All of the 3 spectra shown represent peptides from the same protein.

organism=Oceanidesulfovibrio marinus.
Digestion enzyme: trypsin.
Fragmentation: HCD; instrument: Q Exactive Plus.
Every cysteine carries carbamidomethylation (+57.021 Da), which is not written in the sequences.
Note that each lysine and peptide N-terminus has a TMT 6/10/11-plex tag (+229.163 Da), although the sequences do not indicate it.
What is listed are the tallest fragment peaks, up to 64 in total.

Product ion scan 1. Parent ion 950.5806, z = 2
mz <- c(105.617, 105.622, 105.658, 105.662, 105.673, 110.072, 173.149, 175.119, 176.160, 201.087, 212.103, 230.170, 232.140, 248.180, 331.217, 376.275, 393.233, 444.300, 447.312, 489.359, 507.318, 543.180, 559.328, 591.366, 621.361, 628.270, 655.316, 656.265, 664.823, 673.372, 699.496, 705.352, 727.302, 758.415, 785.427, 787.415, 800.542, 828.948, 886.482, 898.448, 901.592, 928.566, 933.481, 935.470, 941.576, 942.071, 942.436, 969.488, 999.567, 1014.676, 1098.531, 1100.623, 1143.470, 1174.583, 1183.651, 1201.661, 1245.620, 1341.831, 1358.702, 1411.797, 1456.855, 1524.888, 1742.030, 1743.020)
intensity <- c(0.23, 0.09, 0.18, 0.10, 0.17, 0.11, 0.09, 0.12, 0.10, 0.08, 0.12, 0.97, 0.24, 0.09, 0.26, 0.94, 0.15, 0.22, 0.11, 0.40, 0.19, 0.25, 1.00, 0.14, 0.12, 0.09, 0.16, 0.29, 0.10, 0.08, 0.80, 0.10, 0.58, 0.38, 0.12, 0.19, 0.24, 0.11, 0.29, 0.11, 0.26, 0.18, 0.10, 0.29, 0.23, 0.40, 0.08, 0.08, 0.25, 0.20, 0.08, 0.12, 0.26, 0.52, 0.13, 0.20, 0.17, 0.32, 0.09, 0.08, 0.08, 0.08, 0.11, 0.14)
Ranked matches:
- TIDGGNVLTTPILK, firm, 99%
Ion assignments: 230.17 = tag ion; 331.22 = b1; 376.28 = y1; 444.30 = b2; 489.36 = y2; 559.33 = b3; 673.37 = b5; 699.50 = y4; 787.42 = b6; 800.54 = y5; 886.48 = b7; 901.59 = y6; 941.58 = parent-H2O 2+; 942.07 = parent-NH3 2+; 999.57 = b8; 1014.68 = y7; 1100.62 = b9; 1183.65 = b10-H2O; 1201.66 = b10; 1341.83 = y11; 1411.80 = b12; 1456.86 = y12; 1524.89 = b13
Probable co-eluting peptide: YSGDFVAEQTVTTVALPSEDMK/3 at m/z 949.49, with 507.32 = y2; 898.45 = b6; 935.47 = y6; 969.49 = b7; 1098.53 = b8

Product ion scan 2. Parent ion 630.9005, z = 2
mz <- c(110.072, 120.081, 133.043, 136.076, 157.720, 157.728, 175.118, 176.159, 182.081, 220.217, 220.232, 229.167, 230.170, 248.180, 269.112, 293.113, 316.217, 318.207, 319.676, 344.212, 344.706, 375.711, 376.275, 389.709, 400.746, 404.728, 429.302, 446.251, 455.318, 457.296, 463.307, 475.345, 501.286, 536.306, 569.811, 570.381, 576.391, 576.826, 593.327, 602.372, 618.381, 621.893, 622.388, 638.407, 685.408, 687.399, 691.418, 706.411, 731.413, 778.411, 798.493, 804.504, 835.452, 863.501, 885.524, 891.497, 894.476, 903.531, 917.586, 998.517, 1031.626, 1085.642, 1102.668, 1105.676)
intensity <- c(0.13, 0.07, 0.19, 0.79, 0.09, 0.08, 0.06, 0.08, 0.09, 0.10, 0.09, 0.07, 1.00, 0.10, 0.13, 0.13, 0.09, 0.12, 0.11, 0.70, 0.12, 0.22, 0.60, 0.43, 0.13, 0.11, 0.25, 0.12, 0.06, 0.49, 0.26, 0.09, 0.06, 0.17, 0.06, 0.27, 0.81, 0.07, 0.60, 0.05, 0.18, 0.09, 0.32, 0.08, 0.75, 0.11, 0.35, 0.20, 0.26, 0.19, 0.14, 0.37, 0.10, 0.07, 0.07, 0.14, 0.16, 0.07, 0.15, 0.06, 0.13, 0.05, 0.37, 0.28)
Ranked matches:
- NIIDLSK, firm, 99%
Ion assignments: 230.17 = tag ion; 316.22 = a1; 344.21 = b1; 376.28 = y1; 429.30 = a2; 457.30 = b2; 463.31 = y2; 570.38 = b3; 576.39 = y3; 621.89 = parent-H2O 2+; 622.39 = parent-NH3 2+; 685.41 = b4; 691.42 = y4; 798.49 = b5; 804.50 = y5; 885.52 = b6; 917.59 = y6

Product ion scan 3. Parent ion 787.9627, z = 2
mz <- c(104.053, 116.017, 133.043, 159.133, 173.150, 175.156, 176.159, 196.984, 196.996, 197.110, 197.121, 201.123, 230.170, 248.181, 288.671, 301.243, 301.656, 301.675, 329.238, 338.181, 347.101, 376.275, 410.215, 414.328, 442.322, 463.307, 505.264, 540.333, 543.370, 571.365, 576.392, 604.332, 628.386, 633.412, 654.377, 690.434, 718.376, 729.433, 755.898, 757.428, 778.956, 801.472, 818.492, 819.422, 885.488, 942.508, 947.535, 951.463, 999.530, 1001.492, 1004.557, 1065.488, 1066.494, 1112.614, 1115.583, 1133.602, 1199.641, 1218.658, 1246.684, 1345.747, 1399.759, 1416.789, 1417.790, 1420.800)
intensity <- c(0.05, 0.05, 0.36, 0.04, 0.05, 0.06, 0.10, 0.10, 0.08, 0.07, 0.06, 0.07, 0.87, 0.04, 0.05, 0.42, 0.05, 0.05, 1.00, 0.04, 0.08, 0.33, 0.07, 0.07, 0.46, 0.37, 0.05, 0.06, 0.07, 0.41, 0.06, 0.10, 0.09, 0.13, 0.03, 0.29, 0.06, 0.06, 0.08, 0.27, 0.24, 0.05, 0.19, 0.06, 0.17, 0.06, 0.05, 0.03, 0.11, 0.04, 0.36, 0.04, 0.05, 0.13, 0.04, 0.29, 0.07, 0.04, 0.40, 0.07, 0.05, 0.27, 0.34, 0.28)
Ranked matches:
- VIEGEQGGISK, firm, 99%
Ion assignments: 201.12 = int IS; 230.17 = tag ion; 301.24 = a1; 329.24 = b1; 376.28 = y1; 414.33 = a2; 442.32 = b2; 463.31 = y2; 543.37 = a3; 571.37 = b3; 576.39 = y3; 628.39 = b4; 633.41 = y4; 690.43 = y5; 729.43 = a5; 757.43 = b5; 778.96 = parent-H2O 2+; 801.47 = y6-NH3; 818.49 = y6; 885.49 = b6; 942.51 = b7; 947.54 = y7; 999.53 = b8; 1004.56 = y8; 1112.61 = b9; 1115.58 = y9-H2O; 1133.60 = y9; 1199.64 = b10; 1246.68 = y10

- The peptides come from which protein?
  Site-specific DNA-methyltransferase (E8L03_10895, A0ABX6NIG6).

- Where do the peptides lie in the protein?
  NIIDLSK (261-267), VIEGEQGGISK (397-407), TIDGGNVLTTPILK (484-497).

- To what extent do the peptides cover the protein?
  Coverage by residue: 32 of 537 (6%).